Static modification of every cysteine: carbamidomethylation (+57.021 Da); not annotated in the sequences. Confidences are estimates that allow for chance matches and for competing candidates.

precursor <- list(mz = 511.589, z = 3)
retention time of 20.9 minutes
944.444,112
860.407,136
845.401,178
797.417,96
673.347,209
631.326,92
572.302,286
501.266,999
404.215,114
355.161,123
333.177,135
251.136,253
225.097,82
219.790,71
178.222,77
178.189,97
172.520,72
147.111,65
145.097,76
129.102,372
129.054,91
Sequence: LKGSGASSGDTAPAADK, 90%
Mods: none | Molecular formula: C62H105N19O26 | Bond coverage: 7 of 16 | Source protein: Alpha-1,2-mannosyltransferase ALG9 (ALG9, Q9H6U8) | Protein positions: 10-26 | Protein's organism: Homo sapiens | Measured neutral mass: 1531.745 Da | Order not shown by the fragments: L1-S8, G9-D10, A15-D16
Annotation: 129.102 y1-H2O, 147.111 y1, 251.136 y5^2+, 333.177 y3, 355.161 internal PAAD, 404.215 y4, 501.266 y5, 572.302 y6, 673.347 y7, 845.401 y9, 860.407 b10, 944.444 b11-NH3

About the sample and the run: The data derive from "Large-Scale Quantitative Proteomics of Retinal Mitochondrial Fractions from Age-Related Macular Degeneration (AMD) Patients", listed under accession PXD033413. This one is from Homo sapiens. Proteins were subjected to digestion with trypsin. Measurements were performed with Orbitrap Fusion Lumos as the instrument.